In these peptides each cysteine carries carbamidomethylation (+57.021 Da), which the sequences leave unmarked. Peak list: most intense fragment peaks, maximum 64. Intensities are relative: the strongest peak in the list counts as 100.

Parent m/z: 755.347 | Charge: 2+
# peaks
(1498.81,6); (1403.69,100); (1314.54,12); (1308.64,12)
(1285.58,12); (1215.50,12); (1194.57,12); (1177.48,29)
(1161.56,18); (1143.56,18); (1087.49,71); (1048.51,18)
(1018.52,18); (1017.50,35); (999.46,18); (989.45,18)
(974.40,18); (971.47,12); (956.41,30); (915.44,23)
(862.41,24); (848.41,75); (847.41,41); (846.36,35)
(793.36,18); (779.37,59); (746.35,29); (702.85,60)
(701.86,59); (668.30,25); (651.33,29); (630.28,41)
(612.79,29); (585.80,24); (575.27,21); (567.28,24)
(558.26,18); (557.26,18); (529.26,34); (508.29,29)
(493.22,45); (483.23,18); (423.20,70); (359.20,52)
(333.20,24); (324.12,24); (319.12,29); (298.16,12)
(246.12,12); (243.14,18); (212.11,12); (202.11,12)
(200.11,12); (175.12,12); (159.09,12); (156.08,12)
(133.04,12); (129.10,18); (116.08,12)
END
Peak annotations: 333.20 y2 | 493.22 y3 | 630.28 y4 | 846.36 y6 | 974.40 y7 | 1087.49 y8 | 612.79 y9²⁺ | 423.20 b4 | 779.37 b7 | 1177.48 b10 | 956.41 y7-H2O | 668.30 y10-H2O²⁺ | 862.41 b8-H2O | 999.46 b9-H2O | 129.10 a2 | 746.35 parent-H2O²⁺ | 133.04 Imm-C(cam)
Proposed sequence: VGEHLQDTHCWK
Confidence: firm, 99%
Modified residues: only the fixed ones; Calculated monoisotopic mass: 1508.6830 Da; Explained intensity: 36%; Residues whose order the peaks leave open: V1-E3, W11-K12

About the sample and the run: Sample origin: Sus scrofa domesticus. Sample conditions: material: spermatozoa. The sample was digested using trypsin. Instrument: TripleTOF 5600.